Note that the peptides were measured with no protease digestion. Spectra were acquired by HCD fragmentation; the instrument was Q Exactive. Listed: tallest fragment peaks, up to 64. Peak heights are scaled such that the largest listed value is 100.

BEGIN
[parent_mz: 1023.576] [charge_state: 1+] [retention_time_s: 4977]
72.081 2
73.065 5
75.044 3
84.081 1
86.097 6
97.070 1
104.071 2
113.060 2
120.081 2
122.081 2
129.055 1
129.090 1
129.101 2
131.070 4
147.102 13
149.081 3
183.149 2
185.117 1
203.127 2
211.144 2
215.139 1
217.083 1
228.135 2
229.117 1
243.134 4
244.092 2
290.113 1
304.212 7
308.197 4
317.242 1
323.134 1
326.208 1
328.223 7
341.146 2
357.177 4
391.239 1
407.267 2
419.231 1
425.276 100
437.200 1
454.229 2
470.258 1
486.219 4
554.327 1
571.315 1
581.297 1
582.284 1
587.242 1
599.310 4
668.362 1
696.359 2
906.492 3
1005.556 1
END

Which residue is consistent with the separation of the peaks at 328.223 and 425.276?
The distance between the peaks is 97.053, which fits the residue mass of proline (P), 97.053.

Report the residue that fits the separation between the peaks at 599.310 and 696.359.
Delta = 97.049; match: proline (P) (residue mass 97.053).

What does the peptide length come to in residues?
Residues: 9.

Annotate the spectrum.
72.081 -> immonium V, 86.097 -> immonium L/I, 183.149 -> internal PL-CO, 211.144 -> internal PL, 215.139 -> a2, 228.135 -> internal LN, 243.134 -> b2, 244.092 -> internal NE, 308.197 -> internal PPL, 323.134 -> internal NEP-H2O, 328.223 -> y3, 341.146 -> internal NEP, 357.177 -> internal ELN, 407.267 -> y4-H2O, 425.276 -> y4, 454.229 -> internal LNEP, 470.258 -> b4, 486.219 -> internal ELNE, 581.297 -> b5-H2O, 599.310 -> b5, 668.362 -> y6, 696.359 -> b6, 906.492 -> b8, 1005.556 -> precursor-H2O

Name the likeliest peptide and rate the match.
IELNEPPLV
P(correct): 99%
Also possible: nothing close